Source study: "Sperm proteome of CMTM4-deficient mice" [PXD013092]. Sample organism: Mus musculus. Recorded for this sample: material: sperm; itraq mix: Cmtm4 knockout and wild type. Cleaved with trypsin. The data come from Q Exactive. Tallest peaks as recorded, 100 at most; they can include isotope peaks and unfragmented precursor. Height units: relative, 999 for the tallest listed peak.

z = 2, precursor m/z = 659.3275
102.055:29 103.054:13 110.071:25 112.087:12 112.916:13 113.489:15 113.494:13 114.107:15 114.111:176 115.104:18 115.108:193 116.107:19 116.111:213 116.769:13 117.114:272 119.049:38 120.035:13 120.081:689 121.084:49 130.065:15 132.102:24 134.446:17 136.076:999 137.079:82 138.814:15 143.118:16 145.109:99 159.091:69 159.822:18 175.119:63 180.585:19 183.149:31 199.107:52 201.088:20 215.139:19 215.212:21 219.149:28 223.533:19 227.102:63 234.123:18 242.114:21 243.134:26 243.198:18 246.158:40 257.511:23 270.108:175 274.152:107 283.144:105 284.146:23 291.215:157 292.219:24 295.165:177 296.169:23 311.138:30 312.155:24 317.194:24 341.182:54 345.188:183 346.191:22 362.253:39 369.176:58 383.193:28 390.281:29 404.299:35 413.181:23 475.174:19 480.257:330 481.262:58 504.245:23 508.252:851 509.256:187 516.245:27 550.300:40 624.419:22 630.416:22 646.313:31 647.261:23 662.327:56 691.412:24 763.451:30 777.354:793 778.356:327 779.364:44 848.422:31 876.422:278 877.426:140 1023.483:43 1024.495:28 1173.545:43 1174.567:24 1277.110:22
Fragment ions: [(102.055, "E immonium"), (114.107, "reporter ion"), (114.111, "reporter ion"), (115.104, "reporter ion"), (115.108, "reporter ion"), (116.107, "reporter ion"), (116.111, "reporter ion"), (117.114, "reporter ion"), (120.081, "F immonium"), (121.084, "F immonium isotope"), (132.102, "y1"), (136.076, "Y immonium"), (137.079, "Y immonium isotope"), (145.109, "intact tag"), (246.158, "a1"), (270.108, "int PGD"), (274.152, "b1"), (283.144, "int FY-CO"), (284.146, "int FY-CO isotope"), (295.165, "y2"), (296.169, "y2 isotope"), (311.138, "int FY"), (317.194, "a2"), (345.188, "b2"), (346.191, "b2 isotope"), (369.176, "int PGDV"), (480.257, "a3"), (481.262, "a3 isotope"), (508.252, "b3"), (509.256, "b3 isotope"), (516.245, "int PGDVF"), (662.327, "b5"), (777.354, "b6"), (778.356, "b6 isotope"), (779.364, "b6 2nd isotope"), (848.422, "a7"), (876.422, "b7"), (877.426, "b7 isotope"), (1023.483, "b8"), (1024.495, "b8 isotope")]
Proposed peptide: [+144.1021]-EAYPGDVFYL
Reliability: near certain
Formula: C61[13C]3H88N11[15N]O18
Error: -0.5 ppm
Matched intensity: 83%
Cleavages seen: 8 of 9
Source protein: ATP synthase F(1) complex subunit alpha, mitochondrial (Atp5f1a, Q03265)
Precursor neutral mass: 1316.640 Da
Order not shown by the fragments: P4-G5